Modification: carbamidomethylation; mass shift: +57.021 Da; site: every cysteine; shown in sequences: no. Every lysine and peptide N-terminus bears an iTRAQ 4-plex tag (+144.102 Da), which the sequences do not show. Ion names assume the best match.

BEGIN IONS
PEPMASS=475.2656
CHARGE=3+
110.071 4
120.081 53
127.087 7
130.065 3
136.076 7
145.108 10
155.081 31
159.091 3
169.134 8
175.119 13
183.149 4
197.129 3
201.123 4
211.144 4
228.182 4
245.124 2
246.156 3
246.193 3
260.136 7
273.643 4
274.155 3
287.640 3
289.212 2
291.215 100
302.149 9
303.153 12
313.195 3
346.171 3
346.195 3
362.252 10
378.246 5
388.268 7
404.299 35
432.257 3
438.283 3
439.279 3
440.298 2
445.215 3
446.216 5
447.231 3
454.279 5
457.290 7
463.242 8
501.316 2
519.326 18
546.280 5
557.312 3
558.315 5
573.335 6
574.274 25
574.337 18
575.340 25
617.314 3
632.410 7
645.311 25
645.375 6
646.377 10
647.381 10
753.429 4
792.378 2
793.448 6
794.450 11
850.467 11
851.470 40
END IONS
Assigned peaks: {"291.215": "y1 +K", "404.299": "y2 +L", "519.326": "y3 +D", "632.410": "y4 +L", "260.136": "b1 +D", "446.216": "b2 +W", "574.274": "b3 +Q", "645.311": "b4 +A", "792.378": "b5 +F", "501.316": "y3-H2O", "546.280": "a3", "617.314": "a4", "120.081": "F immonium", "159.091": "W immonium", "145.108": "intact tag"}
What it could be:
1. DWQAFLDLK - 99%
Elemental formula: C62[13C]6H102N14[15N]2O17; Calculated mass: 1422.7751 Da; Order not fixed by the main ion series: none

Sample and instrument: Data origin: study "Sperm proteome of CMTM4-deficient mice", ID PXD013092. Sample species: Mus musculus. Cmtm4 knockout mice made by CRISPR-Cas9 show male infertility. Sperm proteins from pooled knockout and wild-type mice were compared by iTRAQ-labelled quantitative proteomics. Recorded for this sample: material: sperm; itraq mix: Cmtm4 knockout and wild type. Proteins were proteolysed with trypsin. Run on Q Exactive.